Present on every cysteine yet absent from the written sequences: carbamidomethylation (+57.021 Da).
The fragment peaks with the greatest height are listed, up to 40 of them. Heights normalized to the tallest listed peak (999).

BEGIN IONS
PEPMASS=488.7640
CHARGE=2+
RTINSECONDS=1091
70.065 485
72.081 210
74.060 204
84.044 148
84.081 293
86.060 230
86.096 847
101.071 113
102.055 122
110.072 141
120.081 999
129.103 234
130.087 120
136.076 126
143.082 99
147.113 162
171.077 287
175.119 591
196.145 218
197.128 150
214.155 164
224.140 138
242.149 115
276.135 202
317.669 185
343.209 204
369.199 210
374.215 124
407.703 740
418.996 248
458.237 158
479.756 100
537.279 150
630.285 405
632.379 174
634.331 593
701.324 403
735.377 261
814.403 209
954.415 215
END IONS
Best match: QLTPYAQR
Estimated probability: 99%
Formula: C43H69N13O13 | Theoretical neutral mass: 975.5138 Da | Matched intensity: 40% | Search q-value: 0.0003 | From protein: Apolipoprotein A-IV (APOA4, P06727) | Neutral mass: 975.513 Da | Residues the ladder does not order: Q1-L2, A6-Q7
Fragment ions:
L/I immonium	86.10
y5	634.33
y1	175.12
P immonium	70.07
y6	735.38
T immonium	74.06
y5^2	317.67
a2	214.16
y4	537.28
Q-NH3 immonium	84.04
b2-H2O	224.14
Y immonium	136.08
y3	374.22
b2	242.15
a1	101.07
parent-H2O^2	479.76

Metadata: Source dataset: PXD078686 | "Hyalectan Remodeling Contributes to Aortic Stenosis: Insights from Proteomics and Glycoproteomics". The material is from Homo sapiens. The sample: material: aortic valve leaflet; extract: 4 M guanidine hydrochloride extract (core matrisome), deglycosylated. The peptides result from digestion with trypsin. For these measurements the instrument was Q Exactive HF and fragmentation was done by HCD.